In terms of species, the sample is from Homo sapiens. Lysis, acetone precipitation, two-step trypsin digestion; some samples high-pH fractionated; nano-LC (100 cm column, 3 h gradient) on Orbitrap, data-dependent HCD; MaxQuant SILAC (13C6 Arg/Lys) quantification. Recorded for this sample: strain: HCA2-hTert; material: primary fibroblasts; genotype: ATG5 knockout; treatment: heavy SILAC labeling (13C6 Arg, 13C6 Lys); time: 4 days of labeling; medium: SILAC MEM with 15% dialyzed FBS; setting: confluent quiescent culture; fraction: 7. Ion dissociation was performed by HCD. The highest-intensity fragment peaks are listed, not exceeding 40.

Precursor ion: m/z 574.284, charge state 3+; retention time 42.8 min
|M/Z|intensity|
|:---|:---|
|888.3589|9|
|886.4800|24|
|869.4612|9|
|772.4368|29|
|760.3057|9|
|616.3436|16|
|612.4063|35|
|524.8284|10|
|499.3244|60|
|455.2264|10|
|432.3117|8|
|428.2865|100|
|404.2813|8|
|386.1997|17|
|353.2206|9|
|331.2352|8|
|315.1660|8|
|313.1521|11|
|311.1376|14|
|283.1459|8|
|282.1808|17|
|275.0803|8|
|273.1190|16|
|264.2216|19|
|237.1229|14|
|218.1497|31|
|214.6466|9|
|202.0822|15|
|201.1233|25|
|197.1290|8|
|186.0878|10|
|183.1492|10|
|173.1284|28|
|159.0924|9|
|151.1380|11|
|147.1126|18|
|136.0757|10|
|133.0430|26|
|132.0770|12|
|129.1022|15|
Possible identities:
1) ISNASC[Carbamidomethyl]TTNC[Carbamidomethyl]LAPLAK, 0.99
Elemental formula: C70H121N21O25S2 | Calculated monoisotopic mass: 1719.8284 Da | Share of listed intensity explained: 74% | Cleavages seen: 11 of 15 | Protein: Glyceraldehyde-3-phosphate dehydrogenase (GAPDH, P04406) | Location: 147-162 | Precursor neutral mass: 1719.830 Da | Residues the ladder does not order: I1-S2, S5-T8
Peak identities:
147.1126  y1+
218.1497  y2+
331.2352  y3+
428.2865  y4+
214.6466  y4++
499.3244  y5+
612.4063  y6+
772.4368  y7+
886.4800  y8+
201.1233  b2+
315.1660  b3+
386.1997  b4+
129.1022  y1-H2O+
869.4612  y8-NH3+
455.2264  b5-H2O+
173.1284  a2+
186.0878  int(NA)
202.0822  int(SN)
273.1190  int(SNA)
275.0803  int(NC[Carbamidomethyl])
282.1808  int(LAP)
353.2206  int(APLA)
133.0430  imm C(cam)